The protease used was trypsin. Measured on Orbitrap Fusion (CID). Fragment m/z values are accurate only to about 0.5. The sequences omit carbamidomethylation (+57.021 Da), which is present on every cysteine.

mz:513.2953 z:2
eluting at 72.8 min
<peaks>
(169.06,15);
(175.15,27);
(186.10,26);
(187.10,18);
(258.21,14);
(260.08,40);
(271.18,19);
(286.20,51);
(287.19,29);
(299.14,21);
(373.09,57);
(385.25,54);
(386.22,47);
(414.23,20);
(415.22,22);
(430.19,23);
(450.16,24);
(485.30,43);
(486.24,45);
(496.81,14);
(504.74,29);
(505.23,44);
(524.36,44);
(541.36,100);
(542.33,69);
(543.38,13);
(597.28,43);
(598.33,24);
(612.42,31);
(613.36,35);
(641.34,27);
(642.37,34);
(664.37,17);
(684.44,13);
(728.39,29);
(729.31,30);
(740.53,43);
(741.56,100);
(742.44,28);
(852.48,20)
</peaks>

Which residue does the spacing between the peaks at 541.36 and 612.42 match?
With a residue mass of 71.04, alanine (A) matches the gap of 71.06.

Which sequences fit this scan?
VWGAAGVPLR
Match confidence: almost certain, 99%

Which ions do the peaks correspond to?
175.15  y1+
385.25  y3+
541.36  y5+
612.42  y6+
740.53  y8+
286.20  b2+
414.23  b4+
485.30  b5+
641.34  b7+
258.21  a2+
271.18  y2-NH3+ or y5++
524.36  y5-NH3+ or b6-H2O+

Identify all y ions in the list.
y1, y3, y5, y6 and y8.

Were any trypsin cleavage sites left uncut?
Zero.

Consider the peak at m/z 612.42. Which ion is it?
The ion y6+ gives the peak at m/z 612.42; it corresponds to the last 6 residues (AGVPLR), charge 1+.